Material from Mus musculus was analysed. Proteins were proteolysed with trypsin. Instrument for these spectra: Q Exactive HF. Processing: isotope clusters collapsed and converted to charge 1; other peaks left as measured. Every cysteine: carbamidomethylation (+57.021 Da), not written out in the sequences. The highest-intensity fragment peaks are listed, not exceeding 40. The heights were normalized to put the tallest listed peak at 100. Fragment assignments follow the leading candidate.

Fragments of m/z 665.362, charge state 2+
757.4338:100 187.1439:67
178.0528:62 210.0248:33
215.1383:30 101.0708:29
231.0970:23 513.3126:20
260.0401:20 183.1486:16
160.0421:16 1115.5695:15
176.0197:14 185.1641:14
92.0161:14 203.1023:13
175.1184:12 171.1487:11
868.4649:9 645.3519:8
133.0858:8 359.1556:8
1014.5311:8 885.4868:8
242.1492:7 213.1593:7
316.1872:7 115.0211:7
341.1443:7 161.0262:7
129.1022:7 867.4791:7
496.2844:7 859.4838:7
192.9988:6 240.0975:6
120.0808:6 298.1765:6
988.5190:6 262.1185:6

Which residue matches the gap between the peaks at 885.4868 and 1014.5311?
Observed 129.0443, residue mass 129.0426, matched to glutamate (E).

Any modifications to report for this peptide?
Modifications to report: none.

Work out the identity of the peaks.
175.12 -> y1 +R, 513.31 -> y4 +PLQ, 757.43 -> y6 +PF, 885.49 -> y7 +Q, 1014.53 -> y8 +E, 1115.57 -> y9 +T, 215.14 -> b2 +TI, 316.19 -> b3 +T, 496.28 -> y4-NH3, 868.46 -> y7-NH3, 298.18 -> b3-H2O, 187.14 -> a2, 203.10 -> internal TE-CO, 231.10 -> internal TE, 242.15 -> internal LQ, 341.14 -> internal TEQ-H2O, 359.16 -> internal TEQ, 101.07 -> immonium Q, 120.08 -> immonium F

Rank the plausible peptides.
  TITEQPFPLQR | 99%